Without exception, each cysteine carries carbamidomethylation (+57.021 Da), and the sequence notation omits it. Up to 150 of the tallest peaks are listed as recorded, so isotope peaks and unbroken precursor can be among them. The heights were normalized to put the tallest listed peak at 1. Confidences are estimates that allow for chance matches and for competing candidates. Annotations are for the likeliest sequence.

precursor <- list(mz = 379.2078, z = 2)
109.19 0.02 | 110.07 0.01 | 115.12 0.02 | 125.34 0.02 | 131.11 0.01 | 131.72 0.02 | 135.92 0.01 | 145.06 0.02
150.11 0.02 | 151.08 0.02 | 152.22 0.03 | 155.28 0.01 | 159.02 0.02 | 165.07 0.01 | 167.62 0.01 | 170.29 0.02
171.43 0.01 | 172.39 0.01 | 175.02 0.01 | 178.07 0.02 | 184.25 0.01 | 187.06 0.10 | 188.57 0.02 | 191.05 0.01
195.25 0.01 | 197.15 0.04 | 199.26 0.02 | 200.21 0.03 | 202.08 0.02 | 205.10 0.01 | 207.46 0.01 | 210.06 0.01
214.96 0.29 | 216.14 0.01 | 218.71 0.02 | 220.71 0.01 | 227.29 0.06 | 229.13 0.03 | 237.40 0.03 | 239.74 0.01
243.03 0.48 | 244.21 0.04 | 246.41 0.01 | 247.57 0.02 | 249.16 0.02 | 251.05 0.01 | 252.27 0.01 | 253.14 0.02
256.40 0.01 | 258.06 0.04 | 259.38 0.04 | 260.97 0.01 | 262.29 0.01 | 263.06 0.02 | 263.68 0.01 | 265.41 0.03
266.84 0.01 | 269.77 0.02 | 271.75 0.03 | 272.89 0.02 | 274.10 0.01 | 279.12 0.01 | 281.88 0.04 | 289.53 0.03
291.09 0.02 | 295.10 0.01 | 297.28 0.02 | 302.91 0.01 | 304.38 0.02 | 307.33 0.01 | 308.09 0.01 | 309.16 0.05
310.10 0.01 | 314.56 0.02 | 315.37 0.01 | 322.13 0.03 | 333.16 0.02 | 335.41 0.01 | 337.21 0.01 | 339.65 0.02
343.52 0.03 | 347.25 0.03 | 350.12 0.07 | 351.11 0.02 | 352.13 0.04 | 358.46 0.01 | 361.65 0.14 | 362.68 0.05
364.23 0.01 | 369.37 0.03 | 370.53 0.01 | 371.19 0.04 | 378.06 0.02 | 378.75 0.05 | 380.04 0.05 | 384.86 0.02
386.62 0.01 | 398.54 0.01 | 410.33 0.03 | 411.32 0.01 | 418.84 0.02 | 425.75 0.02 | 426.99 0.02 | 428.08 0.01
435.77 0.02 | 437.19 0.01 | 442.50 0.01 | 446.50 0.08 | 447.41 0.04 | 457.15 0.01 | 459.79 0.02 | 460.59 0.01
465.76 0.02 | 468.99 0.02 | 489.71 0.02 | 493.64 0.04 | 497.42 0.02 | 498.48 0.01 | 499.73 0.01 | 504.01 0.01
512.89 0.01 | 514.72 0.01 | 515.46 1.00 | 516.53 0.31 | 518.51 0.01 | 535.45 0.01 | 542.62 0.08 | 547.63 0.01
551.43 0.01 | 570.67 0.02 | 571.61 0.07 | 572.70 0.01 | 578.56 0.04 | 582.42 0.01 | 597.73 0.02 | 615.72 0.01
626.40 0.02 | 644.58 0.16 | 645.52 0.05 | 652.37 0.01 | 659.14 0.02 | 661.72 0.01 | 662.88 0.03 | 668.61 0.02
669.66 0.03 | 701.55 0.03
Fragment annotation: 515.46 y5, 644.58 y6 +E, 243.03 b2 +LE, 626.40 y6-H2O, 214.96 a2, 516.53 y5 M+1, 645.52 y6 M+1
Best candidate: LEEKPAA, 0.90
Formula: C33H56N8O12
Precursor mass error: -1.0 ppm
Share of listed intensity explained: 43%
Cleavages seen: 2 of 6
Protein: Methionine--tRNA ligase (metG, A0ABN4E0W6)
Protein positions: 532-538
Species: Streptomyces lividans
Observed mass: 756.401 Da

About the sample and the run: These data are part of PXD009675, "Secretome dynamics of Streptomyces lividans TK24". Origin (species): Streptomyces lividans TK24. The study follows how the secreted proteome of Streptomyces lividans TK24 changes with growth medium and growth phase. Cultures were grown in minimal medium, minimal medium with casamino acids, nutrient broth or phage medium. Culture supernatants were sampled in mid-log, late-log and stationary phase, with biological replicates. Sample conditions: strain: TK24; material: culture supernatant (secretome); medium: minimal medium; time: late-log exponential phase; method: in-solution digestion. Protease for the digest: trypsin. The method of fragmentation was CID. Low-resolution MS/MS; allow 0.5 m/z on fragment masses.